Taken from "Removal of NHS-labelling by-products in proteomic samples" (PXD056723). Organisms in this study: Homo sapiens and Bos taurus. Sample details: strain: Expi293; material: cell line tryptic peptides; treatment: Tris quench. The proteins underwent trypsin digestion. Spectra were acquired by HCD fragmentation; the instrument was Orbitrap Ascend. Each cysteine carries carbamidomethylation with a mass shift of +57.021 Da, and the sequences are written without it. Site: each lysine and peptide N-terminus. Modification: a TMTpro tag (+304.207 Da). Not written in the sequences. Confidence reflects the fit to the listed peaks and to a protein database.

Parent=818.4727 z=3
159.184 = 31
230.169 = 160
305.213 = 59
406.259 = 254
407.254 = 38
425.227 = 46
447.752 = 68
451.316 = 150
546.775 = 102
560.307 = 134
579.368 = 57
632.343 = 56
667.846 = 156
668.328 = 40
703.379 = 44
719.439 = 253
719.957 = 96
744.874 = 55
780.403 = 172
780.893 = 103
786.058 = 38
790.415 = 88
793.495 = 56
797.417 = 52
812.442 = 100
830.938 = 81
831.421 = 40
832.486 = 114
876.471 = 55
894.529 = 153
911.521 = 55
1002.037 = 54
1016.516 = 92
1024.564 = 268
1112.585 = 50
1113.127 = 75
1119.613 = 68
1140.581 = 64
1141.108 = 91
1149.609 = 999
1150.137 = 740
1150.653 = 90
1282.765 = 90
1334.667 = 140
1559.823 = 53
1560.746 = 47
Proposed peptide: TPEASPEPKDQTLK (90%)
Theoretical neutral mass: 2452.3995 Da | Error: -1.3 ppm | Bonds covered: 7 of 13 | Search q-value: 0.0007 | Source protein: 26S proteasome non-ATPase regulatory subunit 1 (PSMD1, Q99460) | Protein positions: 311-324 | Organism: Homo sapiens | Neutral mass: 2452.396 Da | Residues the ladder does not order: P2-E3, P6-E7, P8-D10, Q11-L13
Annotation: b_1 at 406.259, y_1 at 451.316, b_3 at 632.343, b_4 at 703.379, y_7(2+) at 719.439, b_5 at 790.415, y_4 at 793.495, b_10(2+) at 830.938, y_9(2+) at 832.486, y_11(2+) at 911.521, b_13(2+) at 1002.037, b_7 at 1016.516, y_13(2+) at 1024.564